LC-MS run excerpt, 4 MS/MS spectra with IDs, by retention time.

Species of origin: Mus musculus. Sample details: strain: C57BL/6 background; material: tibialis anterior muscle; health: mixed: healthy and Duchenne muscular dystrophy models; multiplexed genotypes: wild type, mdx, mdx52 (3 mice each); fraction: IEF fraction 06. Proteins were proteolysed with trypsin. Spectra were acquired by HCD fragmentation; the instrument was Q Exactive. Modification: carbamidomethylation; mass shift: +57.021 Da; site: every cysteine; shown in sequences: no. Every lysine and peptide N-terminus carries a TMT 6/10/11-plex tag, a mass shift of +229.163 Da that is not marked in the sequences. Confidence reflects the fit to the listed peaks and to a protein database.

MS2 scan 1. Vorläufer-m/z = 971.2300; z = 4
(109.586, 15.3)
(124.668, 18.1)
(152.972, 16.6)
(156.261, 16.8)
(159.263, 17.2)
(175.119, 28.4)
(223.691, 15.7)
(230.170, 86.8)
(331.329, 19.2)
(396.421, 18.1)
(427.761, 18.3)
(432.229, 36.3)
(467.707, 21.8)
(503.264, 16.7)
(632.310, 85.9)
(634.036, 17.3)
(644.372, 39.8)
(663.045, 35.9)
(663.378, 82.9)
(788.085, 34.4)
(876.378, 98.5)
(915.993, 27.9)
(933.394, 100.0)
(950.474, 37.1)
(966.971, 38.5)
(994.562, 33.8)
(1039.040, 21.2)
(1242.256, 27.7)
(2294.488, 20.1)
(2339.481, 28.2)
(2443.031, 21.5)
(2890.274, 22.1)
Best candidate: SDAEEDGVTGSQDEEDSKPKAEEDEILNR with an M+2 precursor (prob. 90%)
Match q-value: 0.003; Protein's organism: Mus musculus
Fragment assignments:
y1 +R: 175.119
y5: 644.372
y12+++: 634.036
y13+++ +S: 663.045
b2 +SD: 432.229
b3 +A: 503.264
b4 +E: 632.310
b6 +ED: 876.378
b7 +G: 933.394
whole tag: 230.170
y13+++ isotope: 663.378

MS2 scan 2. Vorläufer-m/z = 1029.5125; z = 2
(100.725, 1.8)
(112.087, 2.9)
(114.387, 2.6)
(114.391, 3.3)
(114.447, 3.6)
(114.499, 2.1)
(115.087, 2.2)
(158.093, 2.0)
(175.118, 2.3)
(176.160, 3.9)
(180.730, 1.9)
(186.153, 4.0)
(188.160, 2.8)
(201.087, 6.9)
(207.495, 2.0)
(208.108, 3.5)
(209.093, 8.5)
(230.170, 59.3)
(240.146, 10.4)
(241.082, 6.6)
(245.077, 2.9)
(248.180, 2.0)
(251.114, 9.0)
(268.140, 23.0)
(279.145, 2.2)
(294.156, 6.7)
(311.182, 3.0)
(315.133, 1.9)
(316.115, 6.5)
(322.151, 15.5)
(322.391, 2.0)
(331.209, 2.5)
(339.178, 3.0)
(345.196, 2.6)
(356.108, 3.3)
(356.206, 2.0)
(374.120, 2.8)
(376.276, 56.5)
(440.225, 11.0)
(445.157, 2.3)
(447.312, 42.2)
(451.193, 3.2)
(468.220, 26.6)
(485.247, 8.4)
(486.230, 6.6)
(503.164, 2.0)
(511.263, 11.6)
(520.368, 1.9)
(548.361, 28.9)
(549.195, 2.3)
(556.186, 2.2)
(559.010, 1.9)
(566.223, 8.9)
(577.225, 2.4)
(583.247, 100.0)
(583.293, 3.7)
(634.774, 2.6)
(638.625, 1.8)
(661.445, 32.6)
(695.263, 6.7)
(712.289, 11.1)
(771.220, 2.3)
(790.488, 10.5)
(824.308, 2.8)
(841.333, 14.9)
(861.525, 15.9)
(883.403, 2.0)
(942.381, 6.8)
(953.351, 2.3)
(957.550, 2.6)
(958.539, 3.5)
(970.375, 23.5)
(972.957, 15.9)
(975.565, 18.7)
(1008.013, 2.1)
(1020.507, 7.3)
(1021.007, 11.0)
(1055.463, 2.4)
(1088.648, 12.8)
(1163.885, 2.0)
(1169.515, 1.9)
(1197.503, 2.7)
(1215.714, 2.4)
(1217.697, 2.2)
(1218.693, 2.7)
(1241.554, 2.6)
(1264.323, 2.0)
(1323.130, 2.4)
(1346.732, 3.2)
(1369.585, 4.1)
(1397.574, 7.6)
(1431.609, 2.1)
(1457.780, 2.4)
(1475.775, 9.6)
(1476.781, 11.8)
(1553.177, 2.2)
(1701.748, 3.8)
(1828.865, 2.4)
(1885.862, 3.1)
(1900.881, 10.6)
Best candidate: AEDEEEINAELTAK, carrying a potassium ion in place of a proton (+37.956 Da) at an undetermined site (prob. 90%)
Fragment assignments:
y1 +K: 376.276
y2 +A: 447.312
y3 +T: 548.361
y4 +L: 661.445
y5 +E: 790.488
y6 +A: 861.525
y7 +N: 975.565
y8 +I: 1088.648
y9 +E: 1217.697
y10 +E: 1346.732
y11 +E: 1475.775
b4: 712.289
b5 +E: 841.333
b6 +E: 970.375
b8 +IN: 1197.503
b10 +AE: 1397.574
y7-H2O: 957.550
y7-NH3: 958.539
y11-H2O: 1457.780
prec-H2O++: 1020.507
prec-NH3++: 1021.007
internal NAE: 315.133
internal DEE-H2O: 356.108
internal DEE: 374.120
internal DEEE: 503.164
whole tag: 230.170
y9 isotope: 1218.693
y11 isotope: 1476.781

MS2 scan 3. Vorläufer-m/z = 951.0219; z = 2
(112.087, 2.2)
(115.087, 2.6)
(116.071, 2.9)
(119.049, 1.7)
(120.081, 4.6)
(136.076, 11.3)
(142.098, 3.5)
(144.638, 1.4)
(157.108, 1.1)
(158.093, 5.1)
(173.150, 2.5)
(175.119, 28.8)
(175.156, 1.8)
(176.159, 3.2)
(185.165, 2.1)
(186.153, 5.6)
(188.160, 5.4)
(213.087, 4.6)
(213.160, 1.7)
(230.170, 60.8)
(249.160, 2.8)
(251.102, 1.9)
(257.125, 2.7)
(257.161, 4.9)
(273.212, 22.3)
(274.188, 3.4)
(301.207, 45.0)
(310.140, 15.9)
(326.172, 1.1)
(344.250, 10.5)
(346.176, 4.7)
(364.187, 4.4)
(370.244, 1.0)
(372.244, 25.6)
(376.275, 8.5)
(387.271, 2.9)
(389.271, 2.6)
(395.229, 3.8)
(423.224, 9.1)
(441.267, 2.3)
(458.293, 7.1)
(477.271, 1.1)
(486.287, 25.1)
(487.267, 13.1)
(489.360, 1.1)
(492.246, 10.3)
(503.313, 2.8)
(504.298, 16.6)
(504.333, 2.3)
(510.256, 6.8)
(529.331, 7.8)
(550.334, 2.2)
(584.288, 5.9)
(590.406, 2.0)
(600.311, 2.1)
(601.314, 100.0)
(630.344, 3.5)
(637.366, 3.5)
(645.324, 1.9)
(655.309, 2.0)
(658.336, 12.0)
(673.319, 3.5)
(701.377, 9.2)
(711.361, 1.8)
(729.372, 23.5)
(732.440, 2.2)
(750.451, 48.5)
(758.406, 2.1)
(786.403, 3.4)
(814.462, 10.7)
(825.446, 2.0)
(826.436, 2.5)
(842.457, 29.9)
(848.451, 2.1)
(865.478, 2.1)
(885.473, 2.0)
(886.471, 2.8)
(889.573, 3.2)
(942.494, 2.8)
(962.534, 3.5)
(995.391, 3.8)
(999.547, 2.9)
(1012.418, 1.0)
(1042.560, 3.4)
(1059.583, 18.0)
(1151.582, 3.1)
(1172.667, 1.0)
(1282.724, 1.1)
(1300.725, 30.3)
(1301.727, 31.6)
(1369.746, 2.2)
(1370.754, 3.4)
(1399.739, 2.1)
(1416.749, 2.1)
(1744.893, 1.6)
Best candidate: AANN[+0.9840]GALPPDLSYIVR (prob. 99%)
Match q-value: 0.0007; Protein's organism: Mus musculus
Fragment assignments:
y1 +R: 175.119
y2 +V: 274.188
y3 +I: 387.271
y4 +Y: 550.334
y5 +S: 637.366
y6 +L: 750.451
y7 +D: 865.478
y8 +P: 962.534
y9 +P: 1059.583
y10 +L: 1172.667
y12 +GA: 1300.725
b1 +A: 301.207
b2 +A: 372.244
b3 +N: 486.287
b4 +N[+0.9840]: 601.314
b5 +G: 658.336
b6 +A: 729.372
b7 +L: 842.457
b10 +PPD: 1151.582
y1-H2O: 157.108
y1-NH3: 158.093
y2-NH3: 257.161
y3-NH3: 370.244
y6-H2O: 732.440
y7-NH3: 848.451
y9-NH3: 1042.560
y12-H2O: 1282.724
b4-NH3: 584.288
b6-H2O: 711.361
a1: 273.212
a2: 344.250
a3: 458.293
a5: 630.344
a6: 701.377
a7: 814.462
internal IV-CO: 185.165
internal PD: 213.087
internal IV: 213.160
internal SY: 251.102
internal PPD: 310.140
internal PDL: 326.172
internal LSY-H2O: 346.176
internal LSY: 364.187
internal LPPD: 423.224
internal LSYI: 477.271
internal PPDLS: 510.256
internal PPDLSY: 673.319
imm(R-NH3): 112.087
imm(Y): 136.076
whole tag: 230.170
y12 isotope: 1301.727

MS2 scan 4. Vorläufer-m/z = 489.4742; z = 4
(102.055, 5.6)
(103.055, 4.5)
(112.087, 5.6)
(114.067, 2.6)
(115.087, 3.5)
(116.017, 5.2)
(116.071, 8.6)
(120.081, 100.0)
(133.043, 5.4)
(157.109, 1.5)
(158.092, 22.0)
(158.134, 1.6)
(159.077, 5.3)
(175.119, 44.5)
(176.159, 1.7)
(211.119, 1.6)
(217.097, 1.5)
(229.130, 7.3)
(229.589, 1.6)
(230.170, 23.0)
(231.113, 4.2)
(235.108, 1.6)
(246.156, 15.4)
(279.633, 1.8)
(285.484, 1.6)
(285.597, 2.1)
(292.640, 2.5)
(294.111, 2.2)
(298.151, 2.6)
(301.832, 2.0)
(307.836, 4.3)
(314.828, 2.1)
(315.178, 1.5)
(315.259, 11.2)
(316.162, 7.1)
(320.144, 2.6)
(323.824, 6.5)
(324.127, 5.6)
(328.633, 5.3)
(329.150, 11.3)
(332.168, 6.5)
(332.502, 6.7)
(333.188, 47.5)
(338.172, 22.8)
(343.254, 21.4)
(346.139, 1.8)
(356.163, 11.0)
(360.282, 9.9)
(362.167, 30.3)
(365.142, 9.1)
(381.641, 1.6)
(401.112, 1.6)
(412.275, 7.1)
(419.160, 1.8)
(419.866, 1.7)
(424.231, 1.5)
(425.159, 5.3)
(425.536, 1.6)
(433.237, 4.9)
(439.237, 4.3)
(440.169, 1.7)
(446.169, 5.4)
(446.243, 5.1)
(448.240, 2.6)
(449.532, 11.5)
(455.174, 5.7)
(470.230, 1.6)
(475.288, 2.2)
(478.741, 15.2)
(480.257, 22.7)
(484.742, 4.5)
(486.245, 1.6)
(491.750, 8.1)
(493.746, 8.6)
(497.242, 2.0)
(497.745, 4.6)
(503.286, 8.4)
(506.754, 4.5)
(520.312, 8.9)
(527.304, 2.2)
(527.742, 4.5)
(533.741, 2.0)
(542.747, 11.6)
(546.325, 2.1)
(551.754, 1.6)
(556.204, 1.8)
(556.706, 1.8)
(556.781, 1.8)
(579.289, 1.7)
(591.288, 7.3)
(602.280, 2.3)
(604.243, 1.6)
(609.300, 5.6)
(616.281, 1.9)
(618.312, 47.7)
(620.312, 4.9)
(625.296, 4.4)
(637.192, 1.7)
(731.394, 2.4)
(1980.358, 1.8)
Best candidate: ICDLLSDFDEFSAR plus a calcium ion in place of two protons (+37.947 Da), site not determined (prob. 90%)
Protein's organism: Mus musculus
Fragment assignments:
y1 +R: 175.119
y2 +A: 246.156
y3 +S: 333.188
y4 +F: 480.257
y5++ +E[+37.9469]: 324.127
y6++ +D: 381.641
y7++ +F: 455.174
y9++ +SD: 556.204
b1 +I: 343.254
b2 +C: 503.286
b3 +D: 618.312
b4 +L: 731.394
y1-H2O: 157.109
y1-NH3: 158.092
y2-NH3: 229.130
y3-H2O: 315.178
y3-NH3: 316.162
y7-H2O++: 446.169
a1: 315.259
a2: 475.288
internal SA: 159.077
internal FS-H2O: 217.097
internal FS: 235.108
imm(R-NH3): 112.087
imm(F): 120.081
imm(C(cam)): 133.043
whole tag: 230.170
y9++ isotope: 556.706